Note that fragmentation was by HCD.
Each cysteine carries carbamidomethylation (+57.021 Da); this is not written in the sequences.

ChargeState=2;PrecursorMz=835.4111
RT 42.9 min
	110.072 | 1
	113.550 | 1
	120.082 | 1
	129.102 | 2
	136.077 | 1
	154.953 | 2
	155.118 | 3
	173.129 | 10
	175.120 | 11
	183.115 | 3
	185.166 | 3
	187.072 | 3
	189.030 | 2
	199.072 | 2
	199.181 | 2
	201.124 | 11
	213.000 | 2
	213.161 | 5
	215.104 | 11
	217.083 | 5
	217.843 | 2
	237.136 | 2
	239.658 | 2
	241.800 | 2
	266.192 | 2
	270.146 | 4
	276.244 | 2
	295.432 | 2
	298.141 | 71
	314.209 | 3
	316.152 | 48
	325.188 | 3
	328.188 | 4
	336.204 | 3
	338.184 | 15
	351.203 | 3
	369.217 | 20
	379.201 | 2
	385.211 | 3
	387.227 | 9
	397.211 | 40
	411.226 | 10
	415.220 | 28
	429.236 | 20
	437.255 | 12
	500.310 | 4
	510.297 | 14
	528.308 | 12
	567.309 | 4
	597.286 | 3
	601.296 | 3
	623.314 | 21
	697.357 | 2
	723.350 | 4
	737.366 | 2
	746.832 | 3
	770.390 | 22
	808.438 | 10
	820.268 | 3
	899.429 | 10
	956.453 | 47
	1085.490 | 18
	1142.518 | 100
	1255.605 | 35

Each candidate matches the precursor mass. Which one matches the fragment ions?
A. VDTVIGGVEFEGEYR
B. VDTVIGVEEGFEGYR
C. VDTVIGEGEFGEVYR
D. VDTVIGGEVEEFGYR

VDTVIGEGEFGEVYR, candidate C. Matched b and y ions by option: 9 for A, 9 for B, 14 for C and 10 for D.

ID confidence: 0.99
Peak identities: {"120.082": "immonium F", "136.077": "immonium Y", "173.129": "internal-TV-CO", "175.120": "y1", "183.115": "internal-TV-H2O", "185.166": "internal-VI-CO", "187.072": "internal-GE", "199.072": "internal-DT-H2O", "201.124": "internal-TV", "213.161": "internal-VI", "215.104": "b2", "217.083": "internal-DT", "298.141": "b3-H2O", "314.209": "internal-TVI", "316.152": "b3", "338.184": "y2", "387.227": "a4", "397.211": "b4-H2O", "415.220": "b4", "429.236": "internal-DTVI", "437.255": "y3", "500.310": "a5", "510.297": "b5-H2O", "528.308": "b5", "623.314": "y5", "770.390": "y6", "899.429": "y7", "956.453": "y8", "1085.490": "y9", "1142.518": "y10", "1255.605": "y11"}